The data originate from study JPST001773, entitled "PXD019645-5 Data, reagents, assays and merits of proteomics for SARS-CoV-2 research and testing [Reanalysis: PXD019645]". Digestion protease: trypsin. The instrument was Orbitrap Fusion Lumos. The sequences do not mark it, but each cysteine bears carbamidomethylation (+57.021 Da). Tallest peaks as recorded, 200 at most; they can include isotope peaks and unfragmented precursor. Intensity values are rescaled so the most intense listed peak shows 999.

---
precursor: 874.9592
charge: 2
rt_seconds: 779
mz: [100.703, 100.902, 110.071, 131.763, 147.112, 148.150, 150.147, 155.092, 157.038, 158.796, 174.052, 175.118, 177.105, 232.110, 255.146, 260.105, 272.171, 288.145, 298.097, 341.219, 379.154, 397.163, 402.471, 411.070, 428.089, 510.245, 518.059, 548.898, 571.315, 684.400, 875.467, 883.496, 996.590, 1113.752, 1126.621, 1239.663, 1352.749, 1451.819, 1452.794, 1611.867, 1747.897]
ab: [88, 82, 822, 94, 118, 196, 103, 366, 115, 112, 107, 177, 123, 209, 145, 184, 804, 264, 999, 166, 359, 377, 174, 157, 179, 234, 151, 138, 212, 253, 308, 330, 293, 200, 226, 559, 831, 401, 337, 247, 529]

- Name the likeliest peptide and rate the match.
    HCVLNELAQLGLEPR	99%

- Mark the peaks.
  immonium H 110.071
y(1) 175.118
int(CV-28) 232.110
y(2)-17 255.146
int(CV) 260.105
y(2) 272.171
b(2) 298.097
b(3)-18 379.154
b(3) 397.163
b(4) 510.245
y(5) 571.315
y(6) 684.400
y(8) 883.496
y(9) 996.590
y(11) 1239.663
y(12) 1352.749
y(13) 1451.819

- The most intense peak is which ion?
  The peak at m/z 298.097 comes from b(2), that is, the first 2 residues (HC), charge 1+.